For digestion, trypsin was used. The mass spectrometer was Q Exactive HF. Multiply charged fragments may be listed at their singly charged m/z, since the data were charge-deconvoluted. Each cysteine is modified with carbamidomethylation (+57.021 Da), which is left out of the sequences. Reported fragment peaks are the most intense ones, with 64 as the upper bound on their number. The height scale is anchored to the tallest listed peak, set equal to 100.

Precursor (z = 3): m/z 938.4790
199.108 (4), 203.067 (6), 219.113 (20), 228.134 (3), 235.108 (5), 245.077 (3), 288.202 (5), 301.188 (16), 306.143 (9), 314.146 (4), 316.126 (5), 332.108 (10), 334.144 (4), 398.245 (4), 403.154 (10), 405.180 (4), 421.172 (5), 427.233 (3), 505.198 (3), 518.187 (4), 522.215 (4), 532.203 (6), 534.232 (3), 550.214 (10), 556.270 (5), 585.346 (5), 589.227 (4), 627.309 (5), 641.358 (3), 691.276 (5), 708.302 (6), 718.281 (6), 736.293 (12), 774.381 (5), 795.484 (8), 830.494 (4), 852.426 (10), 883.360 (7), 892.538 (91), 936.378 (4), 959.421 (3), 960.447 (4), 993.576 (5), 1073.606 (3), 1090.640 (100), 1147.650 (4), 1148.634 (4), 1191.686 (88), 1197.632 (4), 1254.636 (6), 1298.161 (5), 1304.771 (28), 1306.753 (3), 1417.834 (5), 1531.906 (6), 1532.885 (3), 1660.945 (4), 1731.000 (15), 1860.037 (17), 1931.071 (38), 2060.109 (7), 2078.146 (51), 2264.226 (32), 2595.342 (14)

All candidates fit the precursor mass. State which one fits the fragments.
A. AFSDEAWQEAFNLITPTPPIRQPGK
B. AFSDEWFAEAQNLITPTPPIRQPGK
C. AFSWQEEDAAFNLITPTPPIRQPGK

B: AFSDEWFAEAQNLITPTPPIRQPGK. b and y ions matched in the spectrum: 19 for A, 24 for B and 16 for C.

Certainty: 0.99
Fragment ions: 301.188 y3 +PGK; 585.346 y5 +RQ; 795.484 y7 +PI; 398.245 y7^2; 892.538 y8 +P; 993.576 y9 +T; 1090.640 y10 +P; 1191.686 y11 +T; 1304.771 y12 +I; 1531.906 y14 +NL; 1731.000 y16 +AQ; 1860.037 y17 +E; 1931.071 y18 +A; 2078.146 y19 +F; 2264.226 y20 +W; 1254.636 y22^2 +DE; 2595.342 y23 +S; 1298.161 y23^2; 219.113 b2 +AF; 306.143 b3 +S; 421.172 b4 +D; 550.214 b5 +E; 736.293 b6 +W; 883.360 b7 +F; 1073.606 y10-17; 2060.109 y19-18; 532.203 b5-18; 718.281 b6-18; 936.378 b8-18; 708.302 a6; 199.108 int TP; 203.067 int SD; 228.134 int NL; 235.108 int FS; 245.077 int DE; 314.146 int AQN; 332.108 int SDE; 427.233 int AQNL; 518.187 int SDEW; 534.232 int EWFA